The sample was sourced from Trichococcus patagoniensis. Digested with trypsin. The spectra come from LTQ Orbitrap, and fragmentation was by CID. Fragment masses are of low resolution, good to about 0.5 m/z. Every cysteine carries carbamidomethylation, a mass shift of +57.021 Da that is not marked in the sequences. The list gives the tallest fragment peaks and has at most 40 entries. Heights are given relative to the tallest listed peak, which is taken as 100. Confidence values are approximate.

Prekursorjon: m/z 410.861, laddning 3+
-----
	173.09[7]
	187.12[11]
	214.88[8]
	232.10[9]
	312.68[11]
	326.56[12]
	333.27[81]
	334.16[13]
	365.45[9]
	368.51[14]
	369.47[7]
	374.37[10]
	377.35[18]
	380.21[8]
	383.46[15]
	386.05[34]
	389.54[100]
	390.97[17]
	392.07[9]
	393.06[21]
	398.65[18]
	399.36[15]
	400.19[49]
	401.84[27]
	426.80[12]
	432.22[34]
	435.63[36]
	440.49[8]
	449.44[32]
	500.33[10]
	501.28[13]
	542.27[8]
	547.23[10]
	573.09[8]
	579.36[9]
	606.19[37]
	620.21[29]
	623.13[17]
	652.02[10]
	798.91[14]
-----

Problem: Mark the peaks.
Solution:
| m/z | ion |
|---|---|
| 232.10 | y2 |
| 333.27 | y3 |
| 432.22 | y4 |
| 579.36 | y5 |
| 542.27 | y9 2+ |
| 652.02 | b5 |
| 326.56 | b5 2+ |
| 400.19 | b6 2+ |
| 449.44 | b7 2+ |
| 500.33 | b8 2+ |
| 173.09 | b3-H2O 2+ |
| 440.49 | b7-H2O 2+ |

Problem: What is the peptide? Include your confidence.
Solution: M[Oxidation]SKECFVTGR
Estimated confidence: 99%

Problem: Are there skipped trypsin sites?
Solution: Cleavage did not occur after K3; the total is 1.